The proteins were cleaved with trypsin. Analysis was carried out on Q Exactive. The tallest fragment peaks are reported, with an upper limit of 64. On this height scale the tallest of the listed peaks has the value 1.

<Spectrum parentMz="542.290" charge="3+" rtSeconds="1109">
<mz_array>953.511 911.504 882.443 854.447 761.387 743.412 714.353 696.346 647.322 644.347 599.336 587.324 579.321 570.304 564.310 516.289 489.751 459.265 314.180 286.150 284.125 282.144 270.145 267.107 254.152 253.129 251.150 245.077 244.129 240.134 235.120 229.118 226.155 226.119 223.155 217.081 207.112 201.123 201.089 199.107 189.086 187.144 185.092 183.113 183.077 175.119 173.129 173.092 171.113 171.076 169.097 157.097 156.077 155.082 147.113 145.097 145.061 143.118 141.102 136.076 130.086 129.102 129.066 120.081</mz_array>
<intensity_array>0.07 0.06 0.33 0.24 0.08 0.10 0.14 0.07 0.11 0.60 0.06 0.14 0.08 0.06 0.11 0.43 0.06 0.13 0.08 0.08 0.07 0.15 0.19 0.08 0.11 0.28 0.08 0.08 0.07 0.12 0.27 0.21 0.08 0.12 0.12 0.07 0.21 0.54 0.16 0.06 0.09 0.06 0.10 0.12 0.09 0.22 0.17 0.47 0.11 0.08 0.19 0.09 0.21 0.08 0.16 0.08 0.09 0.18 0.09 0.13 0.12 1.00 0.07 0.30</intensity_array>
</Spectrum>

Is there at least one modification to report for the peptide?
No, nothing to report.

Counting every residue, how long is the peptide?
Number of residues: 19.

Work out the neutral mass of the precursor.
1623.848 Da, calculated as (m/z − 1.00728) × 3.

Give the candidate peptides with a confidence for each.
SGGGAIRDPAVGAGGVAGR
Conf.: 99%

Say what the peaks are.
145.061 → b2
175.119 → y1
284.125 → int(DPA)
286.150 → y3-NH3
459.265 → y5
516.289 → y6
570.304 → y7-NH3
587.324 → y7
644.347 → y8
696.346 → b8-H2O
714.353 → b8
743.412 → y9
854.447 → a10
882.443 → b10
911.504 → y11

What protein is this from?
Uncharacterized protein (AA0117_g7294, A0A177DGM9, Alternaria alternata), residues 62 to 80.